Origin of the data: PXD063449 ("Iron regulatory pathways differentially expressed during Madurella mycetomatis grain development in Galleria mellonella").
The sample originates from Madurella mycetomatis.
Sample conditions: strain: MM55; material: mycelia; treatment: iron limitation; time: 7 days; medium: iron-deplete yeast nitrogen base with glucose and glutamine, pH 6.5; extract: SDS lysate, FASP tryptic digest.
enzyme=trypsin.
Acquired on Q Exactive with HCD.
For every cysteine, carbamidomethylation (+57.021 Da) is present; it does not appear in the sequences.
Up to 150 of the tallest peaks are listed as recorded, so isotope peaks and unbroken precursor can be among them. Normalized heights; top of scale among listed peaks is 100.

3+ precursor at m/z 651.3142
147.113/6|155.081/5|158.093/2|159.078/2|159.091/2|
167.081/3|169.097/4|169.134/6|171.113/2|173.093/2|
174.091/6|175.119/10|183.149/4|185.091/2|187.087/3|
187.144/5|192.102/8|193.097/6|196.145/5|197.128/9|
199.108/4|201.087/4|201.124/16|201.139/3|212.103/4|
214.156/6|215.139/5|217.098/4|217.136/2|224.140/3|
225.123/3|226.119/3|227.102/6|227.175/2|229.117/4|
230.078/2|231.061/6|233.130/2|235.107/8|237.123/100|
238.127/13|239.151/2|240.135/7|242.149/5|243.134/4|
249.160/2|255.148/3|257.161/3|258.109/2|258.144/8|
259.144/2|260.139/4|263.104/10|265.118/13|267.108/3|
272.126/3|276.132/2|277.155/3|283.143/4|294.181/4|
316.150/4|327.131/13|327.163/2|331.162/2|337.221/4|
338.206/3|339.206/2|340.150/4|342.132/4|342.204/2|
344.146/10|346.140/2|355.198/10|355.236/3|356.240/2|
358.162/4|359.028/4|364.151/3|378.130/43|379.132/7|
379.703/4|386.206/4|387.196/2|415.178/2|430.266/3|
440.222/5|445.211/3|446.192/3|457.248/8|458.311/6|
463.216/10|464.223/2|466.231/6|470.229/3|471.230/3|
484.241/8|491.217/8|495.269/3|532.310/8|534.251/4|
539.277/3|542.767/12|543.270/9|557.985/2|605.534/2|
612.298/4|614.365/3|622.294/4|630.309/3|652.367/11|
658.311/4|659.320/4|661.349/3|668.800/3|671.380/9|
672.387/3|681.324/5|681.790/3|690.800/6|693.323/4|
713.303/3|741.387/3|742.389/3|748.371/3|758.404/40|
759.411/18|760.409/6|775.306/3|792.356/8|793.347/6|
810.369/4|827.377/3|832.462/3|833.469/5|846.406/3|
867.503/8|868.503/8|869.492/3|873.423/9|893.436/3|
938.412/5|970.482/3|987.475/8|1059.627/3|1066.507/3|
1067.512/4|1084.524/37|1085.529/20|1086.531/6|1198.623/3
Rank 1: TYFDDILPNDPEKEQK - 0.99
Mods: none
Theoretical neutral mass: 1950.9211 Da
Mass error: -0.2 ppm
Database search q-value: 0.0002
Observed mass: 1950.921 Da
Residues whose order the peaks leave open: T1-Y2, F3-L7, K13-Q15
Ions assigned:
- 147.113: y1
- 237.123: a2
- 238.127: a2 13C
- 257.161: y2-H2O
- 258.144: y2-NH3
- 265.118: b2
- 327.131: PND internal
- 342.132: DPE internal
- 342.204: DIL internal
- 344.146: DDI internal
- 355.198: PEK internal
- 378.130: FDD internal
- 379.132: FDD internal 13C
- 379.703: y6++
- 386.206: y3-H2O
- 484.241: PEKE internal
- 491.217: FDDI internal
- 532.310: y4
- 534.251: y9-NH3++
- 542.767: y9++
- 543.270: y9++ 13C
- 612.298: PEKEQ internal
- 661.349: y5
- 681.324: PNDPEK internal
- 758.404: y6
- 759.411: y6 13C
- 760.409: y6 13C2
- 873.423: y7
- 987.475: y8
- 1066.507: y9-H2O
- 1067.512: y9-NH3
- 1084.524: y9
- 1085.529: y9 13C
- 1086.531: y9 13C2